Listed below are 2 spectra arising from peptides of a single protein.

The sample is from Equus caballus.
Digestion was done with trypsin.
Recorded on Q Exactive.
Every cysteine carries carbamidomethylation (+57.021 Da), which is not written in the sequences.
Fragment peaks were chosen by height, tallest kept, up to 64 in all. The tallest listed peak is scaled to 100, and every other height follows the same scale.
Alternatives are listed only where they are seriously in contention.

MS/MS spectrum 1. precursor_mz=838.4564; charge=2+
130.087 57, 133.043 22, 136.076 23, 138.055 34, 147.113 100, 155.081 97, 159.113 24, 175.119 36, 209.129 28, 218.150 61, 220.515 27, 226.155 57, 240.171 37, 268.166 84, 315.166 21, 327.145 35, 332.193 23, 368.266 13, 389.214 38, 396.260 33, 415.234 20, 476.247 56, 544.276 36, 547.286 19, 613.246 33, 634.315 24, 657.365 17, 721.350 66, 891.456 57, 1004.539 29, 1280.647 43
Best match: KPGIFELGISSASGNAK
Estimated probability: 0.99
Explained peaks:
y1: 147.113
internal PG: 155.081
internal PGI: 268.166
y8: 721.350
y2: 218.150
b2: 226.155
y1-NH3: 130.087
y10: 891.456
y5: 476.247
y13: 1280.647
y4: 389.214
internal PGIFE: 544.276
b4: 396.260
y11: 1004.539
b2-NH3: 209.129
y7: 634.315
y3: 332.193
y3-NH3: 315.166
internal PGIF: 415.234
y6: 547.286
internal PGIFEL: 657.365
a4: 368.266

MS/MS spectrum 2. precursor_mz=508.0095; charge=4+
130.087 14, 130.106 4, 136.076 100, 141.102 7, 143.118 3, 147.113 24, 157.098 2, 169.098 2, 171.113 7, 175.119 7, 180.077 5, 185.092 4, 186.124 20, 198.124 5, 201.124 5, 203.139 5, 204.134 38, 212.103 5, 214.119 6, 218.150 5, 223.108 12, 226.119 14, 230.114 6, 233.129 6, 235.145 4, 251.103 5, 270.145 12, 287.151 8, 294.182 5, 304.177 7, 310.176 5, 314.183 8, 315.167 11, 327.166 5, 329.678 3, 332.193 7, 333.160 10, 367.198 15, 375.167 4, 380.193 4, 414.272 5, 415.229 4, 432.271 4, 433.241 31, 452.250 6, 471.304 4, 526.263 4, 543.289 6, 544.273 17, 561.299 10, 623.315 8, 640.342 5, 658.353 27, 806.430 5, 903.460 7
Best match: FRKPYNVESYSPQTQGK
Estimated probability: 0.99
Explained peaks:
immonium Y: 136.076
y2: 204.134
y4: 433.241
y6: 658.353
y1: 147.113
y2-H2O: 186.124
y5-NH3: 544.273
y1-NH3: 130.087
internal PQ: 226.119
internal SY-CO: 223.108
y3-NH3: 315.167
y5: 561.299
y3-H2O: 314.183
b2-NH3: 287.151
b2: 304.177
y3: 332.193
internal QT: 230.114
y5-H2O: 543.289
internal NV: 214.119
y6-H2O: 640.342
internal SY: 251.103
b6: 806.430
internal PQT: 327.166
internal PQ-CO: 198.124
internal QT-H2O: 212.103
b3: 432.271
internal SP: 185.092
y4-H2O: 415.229
internal PYN: 375.167
y6²⁺: 329.678
internal SP-CO: 157.098

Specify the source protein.
Complement component C8 beta chain (C8B, A0A3Q2LBD1).

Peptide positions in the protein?
FRKPYNVESYSPQTQGK (210-226), KPGIFELGISSASGNAK (260-276).

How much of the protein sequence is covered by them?
The coverage comes to 34 of 590 residues, or 6%.